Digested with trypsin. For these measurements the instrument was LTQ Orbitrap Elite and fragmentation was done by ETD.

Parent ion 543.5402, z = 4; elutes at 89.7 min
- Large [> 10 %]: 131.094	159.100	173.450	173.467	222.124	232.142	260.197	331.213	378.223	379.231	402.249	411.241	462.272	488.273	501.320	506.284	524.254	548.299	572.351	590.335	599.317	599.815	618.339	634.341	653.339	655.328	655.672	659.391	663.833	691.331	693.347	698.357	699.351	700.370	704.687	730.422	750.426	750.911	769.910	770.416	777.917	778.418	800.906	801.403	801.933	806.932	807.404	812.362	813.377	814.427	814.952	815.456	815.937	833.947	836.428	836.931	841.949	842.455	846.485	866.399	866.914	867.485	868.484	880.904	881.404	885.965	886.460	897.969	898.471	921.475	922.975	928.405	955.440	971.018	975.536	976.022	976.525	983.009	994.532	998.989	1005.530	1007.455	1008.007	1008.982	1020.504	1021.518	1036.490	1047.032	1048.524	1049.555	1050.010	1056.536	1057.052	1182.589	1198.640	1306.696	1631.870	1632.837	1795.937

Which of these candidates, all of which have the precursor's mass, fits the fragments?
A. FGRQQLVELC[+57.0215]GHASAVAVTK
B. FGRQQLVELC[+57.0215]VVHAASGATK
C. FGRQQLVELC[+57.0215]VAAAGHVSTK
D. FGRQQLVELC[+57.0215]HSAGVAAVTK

A, peptide FGRQQLVELC[+57.0215]GHASAVAVTK.

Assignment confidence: confident, 99%
Interpreted peaks:
801.403: c14++ isotope
572.351: z6+
653.339: c11++
898.471: z17++ isotope
976.525: z18++ isotope
1021.518: c19++
506.284: c4+
378.223: c3+
800.906: c14++
897.969: z17++
402.249: z4+
634.341: c5+
886.460: c16++ isotope
770.416: z15++ isotope
769.910: z15++
868.484: z9+H+
833.947: z16++
867.485: z9+
971.018: c18++
975.536: c8+
599.815: z12++ isotope
331.213: z3+
885.965: c16++
836.931: c15++ isotope
501.320: z5+
921.475: c17++
730.422: z8+
659.391: z7+
976.022: z18++
663.833: z13++
599.317: z12++
131.094: z1+
222.124: c2+
1795.937: z17+H+
836.428: c15++
232.142: z2+
846.485: c7+
488.273: c8++